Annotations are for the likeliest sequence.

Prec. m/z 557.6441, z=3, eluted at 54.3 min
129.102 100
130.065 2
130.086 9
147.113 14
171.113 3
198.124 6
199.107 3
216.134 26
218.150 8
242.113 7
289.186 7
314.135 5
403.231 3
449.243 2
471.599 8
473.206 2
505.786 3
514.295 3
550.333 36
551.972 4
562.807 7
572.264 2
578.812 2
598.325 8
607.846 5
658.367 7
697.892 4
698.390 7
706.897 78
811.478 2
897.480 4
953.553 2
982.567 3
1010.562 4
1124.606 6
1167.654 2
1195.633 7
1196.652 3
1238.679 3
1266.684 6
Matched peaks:
m/z 147.11: y1 +K
m/z 218.15: y2 +A
m/z 289.19: y3 +A
m/z 403.23: y4 +N
m/z 550.33: y10^2
m/z 607.85: y11^2 +D
m/z 658.37: y12^2 +T
m/z 706.90: y13^2 +P
m/z 471.60: y13^3
m/z 514.30: y14^3 +K
m/z 572.26: b5
m/z 129.10: y1-H2O
m/z 130.09: y1-NH3
m/z 697.89: y13-H2O^2
m/z 698.39: y13-NH3^2
m/z 242.11: b2-NH3
m/z 551.97: prec-NH3^3
m/z 171.11: int(PT-CO)
m/z 199.11: int(PT)
m/z 314.14: int(PTD)
Possible identities:
1. [Carbamyl]-SKPTDIRLSNINAAK: leaning, 80%
Precursor neutral mass: 1669.910 Da

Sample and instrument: Material from Trichoplusia ni was analysed. The sample: strain: High Five cells; material: purified recombinant human UBR4/KCMF1/CALM1 complex with copurified insect proteins; extract: HisTrap affinity and size-exclusion purification. Proteolytic enzyme: trypsin. The measurements used Orbitrap Exploris 480 as the mass spectrometer and HCD for fragmentation.